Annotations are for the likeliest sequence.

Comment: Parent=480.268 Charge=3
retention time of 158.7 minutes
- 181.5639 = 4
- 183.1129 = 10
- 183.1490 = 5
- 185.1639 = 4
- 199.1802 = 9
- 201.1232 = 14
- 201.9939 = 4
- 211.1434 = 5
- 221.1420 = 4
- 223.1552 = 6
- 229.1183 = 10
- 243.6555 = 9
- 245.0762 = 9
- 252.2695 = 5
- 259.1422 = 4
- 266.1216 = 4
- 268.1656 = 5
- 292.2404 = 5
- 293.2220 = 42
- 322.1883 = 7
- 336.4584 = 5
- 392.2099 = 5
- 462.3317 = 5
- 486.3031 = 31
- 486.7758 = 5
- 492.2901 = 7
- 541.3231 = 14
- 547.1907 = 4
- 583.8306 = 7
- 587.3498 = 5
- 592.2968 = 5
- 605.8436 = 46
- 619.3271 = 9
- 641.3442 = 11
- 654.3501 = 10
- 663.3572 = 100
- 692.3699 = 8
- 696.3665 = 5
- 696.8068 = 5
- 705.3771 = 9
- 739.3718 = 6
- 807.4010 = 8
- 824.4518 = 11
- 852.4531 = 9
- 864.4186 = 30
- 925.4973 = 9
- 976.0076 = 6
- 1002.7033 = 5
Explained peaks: 486.3031: y4 | 243.6555: y4++ | 587.3498: y5 | 605.8436: y10++ | 663.3572: y11++ | 229.1183: b2 | 592.2968: b5 | 705.3771: b6 | 852.4531: b7 | 259.1422: y2-NH3 | 654.3501: y11-H2O++ | 201.1232: a2 | 824.4518: a7 | 183.1490: int PL-CO | 211.1434: int PL
Putative IDs:
1. IDEVILFTPLTR and a sodium ion in place of a proton (+21.982 Da), position not fixed by the fragments, probability 0.90
From protein: Probable chaperone protein ClpB 1 (clpB1, Q8KG79)
Position in protein: 337-348

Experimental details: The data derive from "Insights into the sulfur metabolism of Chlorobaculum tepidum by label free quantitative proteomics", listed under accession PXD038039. Sampled organism(s): Chlorobaculum tepidum TLS. The sample: material: whole cell lysate; time: 20 hours post incubation. The protease used was trypsin. The fragments were produced by HCD.